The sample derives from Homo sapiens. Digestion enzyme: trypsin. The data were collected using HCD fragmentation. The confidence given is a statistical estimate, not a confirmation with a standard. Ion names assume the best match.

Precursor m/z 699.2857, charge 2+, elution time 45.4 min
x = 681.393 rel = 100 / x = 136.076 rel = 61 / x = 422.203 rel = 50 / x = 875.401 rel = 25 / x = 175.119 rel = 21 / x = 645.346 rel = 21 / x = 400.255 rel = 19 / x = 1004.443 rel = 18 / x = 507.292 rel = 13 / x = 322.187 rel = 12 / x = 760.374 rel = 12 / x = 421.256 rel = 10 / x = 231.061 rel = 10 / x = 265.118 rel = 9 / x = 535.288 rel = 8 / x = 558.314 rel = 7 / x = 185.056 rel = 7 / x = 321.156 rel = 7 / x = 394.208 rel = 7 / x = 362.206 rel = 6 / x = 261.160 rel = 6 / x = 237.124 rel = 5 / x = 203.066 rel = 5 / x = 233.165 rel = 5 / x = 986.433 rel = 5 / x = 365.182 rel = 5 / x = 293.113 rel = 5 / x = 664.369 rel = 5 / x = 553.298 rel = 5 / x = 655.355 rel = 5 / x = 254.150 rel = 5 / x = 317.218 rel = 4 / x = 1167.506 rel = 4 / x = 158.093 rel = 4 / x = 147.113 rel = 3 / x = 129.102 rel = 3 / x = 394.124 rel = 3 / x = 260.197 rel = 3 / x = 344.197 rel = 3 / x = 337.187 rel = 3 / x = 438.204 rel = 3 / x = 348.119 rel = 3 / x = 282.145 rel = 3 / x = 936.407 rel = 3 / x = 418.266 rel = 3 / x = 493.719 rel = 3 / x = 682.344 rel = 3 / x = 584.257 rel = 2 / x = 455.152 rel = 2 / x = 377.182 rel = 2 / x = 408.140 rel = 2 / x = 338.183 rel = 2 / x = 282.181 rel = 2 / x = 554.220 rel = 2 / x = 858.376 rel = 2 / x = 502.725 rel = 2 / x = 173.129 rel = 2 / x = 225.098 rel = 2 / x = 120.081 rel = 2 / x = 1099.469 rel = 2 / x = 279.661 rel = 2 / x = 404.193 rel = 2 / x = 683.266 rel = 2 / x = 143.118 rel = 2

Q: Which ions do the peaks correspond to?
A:
120.08 Imm-F
136.08 Imm-Y
158.09 y1-NH3
175.12 y1
203.07 a2
225.10 internal-SH
231.06 b2
265.12 internal-YE-CO
293.11 internal-YE
322.19 y2
394.12 b3
408.14 internal-DYE
421.26 y3
438.20 y7^2+
455.15 internal-DDSH
493.72 y8-H2O^2+
502.73 y8^2+
558.31 y4
584.26 y9^2+
645.35 y5
760.37 y6
858.38 y7-NH3
875.40 y7
986.43 y8-H2O
1004.44 y8
1167.51 y9

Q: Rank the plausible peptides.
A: DDYEDDSHVFR, secure, 99%